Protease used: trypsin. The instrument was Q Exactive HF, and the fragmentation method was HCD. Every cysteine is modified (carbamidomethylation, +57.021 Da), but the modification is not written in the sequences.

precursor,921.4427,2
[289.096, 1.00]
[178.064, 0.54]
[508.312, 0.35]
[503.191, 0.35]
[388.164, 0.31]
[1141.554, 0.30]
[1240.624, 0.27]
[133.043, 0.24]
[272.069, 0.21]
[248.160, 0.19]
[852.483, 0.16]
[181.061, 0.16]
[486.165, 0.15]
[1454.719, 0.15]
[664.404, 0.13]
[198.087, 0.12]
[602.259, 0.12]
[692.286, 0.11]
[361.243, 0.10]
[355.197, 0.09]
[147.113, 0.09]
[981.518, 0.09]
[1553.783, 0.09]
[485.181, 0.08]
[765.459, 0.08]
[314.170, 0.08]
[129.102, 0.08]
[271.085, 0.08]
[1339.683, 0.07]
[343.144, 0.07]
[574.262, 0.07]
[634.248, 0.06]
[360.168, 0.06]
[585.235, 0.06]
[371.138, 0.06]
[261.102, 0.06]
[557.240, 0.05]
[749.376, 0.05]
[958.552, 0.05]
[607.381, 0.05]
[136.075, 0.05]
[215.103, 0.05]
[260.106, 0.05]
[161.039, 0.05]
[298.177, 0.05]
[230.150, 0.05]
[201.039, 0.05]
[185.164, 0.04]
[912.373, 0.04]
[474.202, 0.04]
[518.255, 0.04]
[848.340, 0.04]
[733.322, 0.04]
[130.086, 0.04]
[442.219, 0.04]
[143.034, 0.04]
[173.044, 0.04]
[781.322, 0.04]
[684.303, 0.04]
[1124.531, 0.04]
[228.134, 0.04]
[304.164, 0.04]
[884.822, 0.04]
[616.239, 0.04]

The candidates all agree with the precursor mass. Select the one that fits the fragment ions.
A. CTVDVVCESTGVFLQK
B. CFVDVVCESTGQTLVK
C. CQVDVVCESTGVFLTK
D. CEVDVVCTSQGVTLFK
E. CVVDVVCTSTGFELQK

Option C: CQVDVVCESTGVFLTK.

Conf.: 0.99
What each peak is:
y1-H2O: 129.102
y1-NH3: 130.086
a1: 133.043
y1: 147.113
VD internal: 215.103
QV internal: 228.134
y2-H2O: 230.150
y2: 248.160
VC internal: 260.106
a2: 261.102
b2-H2O: 271.085
b2-NH3: 272.069
b2: 289.096
GVF internal: 304.164
VDV internal: 314.170
a3: 360.168
y3: 361.243
b3-NH3: 371.138
b3: 388.164
DVVC internal: 474.202
b4-H2O: 485.181
b4-NH3: 486.165
b4: 503.191
y4: 508.312
a5: 574.262
b5-NH3: 585.235
b5: 602.259
y5: 607.381
y6: 664.404
b6-NH3: 684.303
y8: 852.483
y9: 981.518
y10-NH3: 1124.531
y10: 1141.554
y11: 1240.624
y12: 1339.683
y13: 1454.719
y14: 1553.783